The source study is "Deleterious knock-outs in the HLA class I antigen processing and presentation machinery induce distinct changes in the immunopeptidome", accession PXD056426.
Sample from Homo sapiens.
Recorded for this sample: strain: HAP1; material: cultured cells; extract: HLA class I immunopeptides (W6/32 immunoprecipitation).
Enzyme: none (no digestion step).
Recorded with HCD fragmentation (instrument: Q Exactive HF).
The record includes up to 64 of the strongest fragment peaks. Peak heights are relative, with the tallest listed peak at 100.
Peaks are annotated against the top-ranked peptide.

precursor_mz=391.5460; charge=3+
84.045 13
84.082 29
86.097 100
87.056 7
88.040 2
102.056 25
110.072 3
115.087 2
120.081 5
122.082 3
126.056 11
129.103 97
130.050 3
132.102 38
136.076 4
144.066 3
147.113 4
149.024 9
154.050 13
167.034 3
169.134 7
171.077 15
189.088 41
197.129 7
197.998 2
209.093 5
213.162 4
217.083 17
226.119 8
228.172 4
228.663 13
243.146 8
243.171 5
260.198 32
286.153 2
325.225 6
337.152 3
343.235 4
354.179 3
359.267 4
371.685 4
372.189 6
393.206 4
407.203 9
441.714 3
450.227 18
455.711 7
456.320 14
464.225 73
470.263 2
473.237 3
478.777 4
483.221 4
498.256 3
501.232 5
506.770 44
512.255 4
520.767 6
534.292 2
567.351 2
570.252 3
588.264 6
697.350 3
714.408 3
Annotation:
132.102,y1 +L
260.198,y2 +K
359.267,y3 +V
456.320,y4 +P
228.663,y4 2+
714.408,y6 +EE
478.777,y8 2+ +NK
217.083,b2 +SE
588.264,b5 +NKE
243.171,y2-NH3
567.351,y5-H2O
470.263,y8-NH3 2+
534.292,y9-H2O 2+
570.252,b5-H2O
189.088,a2
325.225,PVK internal
354.179,ENK-H2O internal
372.189,ENK internal
501.232,ENKE internal
84.045,immonium E-H2O
84.082,immonium K-NH3
86.097,immonium L/I
87.056,immonium N
102.056,immonium E
Putative peptide: SENKEEPVKL (0.99)
PTMs: none
Molecular formula: C50H85N13O19
Matched intensity: 48%
Source protein: WD repeat-containing protein 43 (WDR43, Q15061)
Measured neutral mass: 1171.616 Da
Order not fixed by the main ion series: S1-E2, N3-K4